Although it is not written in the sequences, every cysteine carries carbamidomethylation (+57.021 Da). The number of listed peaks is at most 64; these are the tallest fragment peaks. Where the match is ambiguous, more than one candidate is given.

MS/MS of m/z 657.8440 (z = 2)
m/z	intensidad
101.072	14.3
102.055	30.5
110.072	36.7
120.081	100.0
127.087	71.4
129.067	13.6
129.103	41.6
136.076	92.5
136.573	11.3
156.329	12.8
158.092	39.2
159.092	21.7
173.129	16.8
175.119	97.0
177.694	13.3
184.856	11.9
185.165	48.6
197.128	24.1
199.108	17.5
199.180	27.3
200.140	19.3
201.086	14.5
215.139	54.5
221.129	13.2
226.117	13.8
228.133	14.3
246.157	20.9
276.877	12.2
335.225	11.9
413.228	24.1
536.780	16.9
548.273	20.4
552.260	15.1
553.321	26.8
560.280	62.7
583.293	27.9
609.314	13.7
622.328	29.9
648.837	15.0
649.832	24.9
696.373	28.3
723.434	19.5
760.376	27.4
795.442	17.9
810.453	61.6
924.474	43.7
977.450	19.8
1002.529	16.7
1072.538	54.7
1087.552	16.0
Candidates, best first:
#1 GGIYEVLAHAER | confident
Molecular formula: C58H91N17O18 | Theoretical neutral mass: 1313.6728 Da | Share of listed intensity explained: 32% | Protein match: Probable D-serine dehydratase (dsdA, Q9HYN9) | Stretches of unproven order: G1-I3, A8-E11
Assigned peaks: 175.119: y1; 136.076: Y immonium; 924.474: y8; 158.092: y1-NH3; 110.072: H immonium; 102.055: E immonium; 696.373: y6; 583.293: y5; 200.140: a3; 795.442: y7; 1087.552: y9; 648.837: precursor-H2O^2; 228.133: b3

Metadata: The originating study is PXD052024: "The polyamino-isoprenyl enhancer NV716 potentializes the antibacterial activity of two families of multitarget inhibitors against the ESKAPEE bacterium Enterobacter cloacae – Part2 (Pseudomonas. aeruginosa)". Organism(s): Pseudomonas aeruginosa BWHPSA046. Sample details: strain: PAO1; material: total cell lysate; extract: streptavidin enrichment of desthiobiotin-clicked proteins. The digesting enzyme was trypsin. Instrument = Q Exactive Plus. The peak lists were processed by MaxQuant, which moves fragments of known charge to their 1+ m/z.